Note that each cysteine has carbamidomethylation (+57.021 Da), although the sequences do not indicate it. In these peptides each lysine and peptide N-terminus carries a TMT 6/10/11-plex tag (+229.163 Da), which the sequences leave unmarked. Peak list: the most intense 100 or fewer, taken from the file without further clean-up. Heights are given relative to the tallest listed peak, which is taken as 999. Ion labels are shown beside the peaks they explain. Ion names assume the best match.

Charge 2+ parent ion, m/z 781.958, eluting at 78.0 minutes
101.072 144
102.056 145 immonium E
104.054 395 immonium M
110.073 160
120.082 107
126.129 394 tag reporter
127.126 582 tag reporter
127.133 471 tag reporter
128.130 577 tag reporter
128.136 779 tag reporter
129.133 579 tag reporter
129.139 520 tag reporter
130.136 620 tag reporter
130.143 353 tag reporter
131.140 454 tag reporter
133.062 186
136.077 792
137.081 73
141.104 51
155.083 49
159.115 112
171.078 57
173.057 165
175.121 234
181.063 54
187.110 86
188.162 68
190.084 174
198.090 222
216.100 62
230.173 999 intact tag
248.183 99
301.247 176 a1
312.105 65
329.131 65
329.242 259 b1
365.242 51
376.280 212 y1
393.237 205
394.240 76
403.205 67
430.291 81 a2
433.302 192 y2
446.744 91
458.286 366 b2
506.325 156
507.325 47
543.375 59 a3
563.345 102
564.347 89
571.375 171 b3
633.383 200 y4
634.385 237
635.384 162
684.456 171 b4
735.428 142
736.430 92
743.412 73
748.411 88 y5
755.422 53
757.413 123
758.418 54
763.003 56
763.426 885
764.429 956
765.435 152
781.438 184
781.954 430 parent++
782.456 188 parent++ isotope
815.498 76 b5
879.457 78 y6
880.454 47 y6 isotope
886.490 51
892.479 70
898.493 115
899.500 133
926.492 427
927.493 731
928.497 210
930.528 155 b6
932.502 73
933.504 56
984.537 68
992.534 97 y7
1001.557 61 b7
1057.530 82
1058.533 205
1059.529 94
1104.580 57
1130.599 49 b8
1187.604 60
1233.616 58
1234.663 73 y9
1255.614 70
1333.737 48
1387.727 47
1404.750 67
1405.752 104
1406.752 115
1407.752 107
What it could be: {"VELLMDAEGK": 0.99}
Elemental formula: C63[13C]8H121N13[15N]2O21S; Calculated mass: 1561.8791 Da; Share of listed intensity explained: 50%; Cleavages seen: 9 of 9

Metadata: The digestion used trypsin. The spectra come from Q Exactive, and fragmentation was by HCD.